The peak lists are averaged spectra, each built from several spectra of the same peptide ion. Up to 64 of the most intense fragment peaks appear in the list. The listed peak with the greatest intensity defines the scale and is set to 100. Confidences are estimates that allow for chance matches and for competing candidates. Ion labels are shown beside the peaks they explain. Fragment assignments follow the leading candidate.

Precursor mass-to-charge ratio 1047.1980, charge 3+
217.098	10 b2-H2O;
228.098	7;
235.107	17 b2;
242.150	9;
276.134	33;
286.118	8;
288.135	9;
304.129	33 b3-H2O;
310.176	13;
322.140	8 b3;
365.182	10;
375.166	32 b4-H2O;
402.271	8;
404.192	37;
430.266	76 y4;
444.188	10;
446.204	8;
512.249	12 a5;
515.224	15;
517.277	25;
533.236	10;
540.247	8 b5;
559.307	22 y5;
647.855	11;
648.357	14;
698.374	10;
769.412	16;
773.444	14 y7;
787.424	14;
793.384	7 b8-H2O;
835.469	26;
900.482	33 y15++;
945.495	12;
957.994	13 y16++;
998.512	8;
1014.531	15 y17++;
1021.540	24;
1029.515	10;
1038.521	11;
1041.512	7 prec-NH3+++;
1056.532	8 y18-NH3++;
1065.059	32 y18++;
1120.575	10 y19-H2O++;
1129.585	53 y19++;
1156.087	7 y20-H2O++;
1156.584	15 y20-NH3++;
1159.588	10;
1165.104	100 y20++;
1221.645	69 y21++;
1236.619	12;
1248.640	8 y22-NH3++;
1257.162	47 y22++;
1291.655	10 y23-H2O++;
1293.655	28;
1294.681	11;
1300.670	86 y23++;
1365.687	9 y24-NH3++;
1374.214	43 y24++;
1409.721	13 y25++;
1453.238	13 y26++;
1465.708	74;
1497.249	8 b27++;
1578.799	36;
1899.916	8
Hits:
  FSSAFSALAETLDNQEEREKLTIEPSVK (99%)
Calculated monoisotopic mass: 3138.5721 Da
Matched intensity: 61%
Cleavages seen: 16 of 27
From protein: Chain length determinant protein (wzzB, P76372)
Protein positions: 99-126
Taxon: Escherichia coli
Order taken from the database: F1-S2, N14-L21, T22-I23, P25-V27

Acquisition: Origin (species): Escherichia coli. Fragmentation = HCD.